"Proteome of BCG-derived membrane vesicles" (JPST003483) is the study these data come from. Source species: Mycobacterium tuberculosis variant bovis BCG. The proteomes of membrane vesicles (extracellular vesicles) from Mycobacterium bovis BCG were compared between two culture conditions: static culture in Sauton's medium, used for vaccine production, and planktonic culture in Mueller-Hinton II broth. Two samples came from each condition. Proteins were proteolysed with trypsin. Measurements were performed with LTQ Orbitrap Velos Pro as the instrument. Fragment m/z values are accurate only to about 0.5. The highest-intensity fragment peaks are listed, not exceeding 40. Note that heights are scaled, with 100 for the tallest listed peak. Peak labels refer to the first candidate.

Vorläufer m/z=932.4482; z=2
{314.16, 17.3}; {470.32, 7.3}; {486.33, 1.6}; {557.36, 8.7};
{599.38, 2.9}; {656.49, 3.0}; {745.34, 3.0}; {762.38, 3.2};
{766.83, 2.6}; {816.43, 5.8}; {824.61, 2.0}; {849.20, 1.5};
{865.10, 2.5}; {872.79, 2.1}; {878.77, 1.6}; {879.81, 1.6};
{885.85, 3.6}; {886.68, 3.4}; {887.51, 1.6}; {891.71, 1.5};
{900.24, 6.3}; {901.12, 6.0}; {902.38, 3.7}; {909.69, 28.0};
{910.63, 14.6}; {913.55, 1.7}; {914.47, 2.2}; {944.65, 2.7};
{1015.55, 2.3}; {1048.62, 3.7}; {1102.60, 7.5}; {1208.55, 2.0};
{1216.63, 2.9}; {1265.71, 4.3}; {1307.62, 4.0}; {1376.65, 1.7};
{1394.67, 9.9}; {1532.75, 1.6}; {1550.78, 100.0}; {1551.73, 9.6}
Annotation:
* 314.16 = y3
* 470.32 = y4
* 557.36 = y5
* 656.49 = y6
* 816.43 = y7
* 944.65 = y8
* 1015.55 = y9
* 1102.60 = y10
* 1265.71 = y11
* 486.33 = b4
* 599.38 = b5
* 762.38 = b6
* 1048.62 = b9
* 1208.55 = b10
* 1307.62 = b11
* 1394.67 = b12
* 1550.78 = b13
* 902.38 = b8-18
* 1376.65 = b12-18
* 1532.75 = b13-18
* 1551.73 = b13 M+1
Rank 1: [+57.0215]-LGEELYSAQC[+57.0215]VSRPPT
P(correct): 70%
Other contenders: other (30%)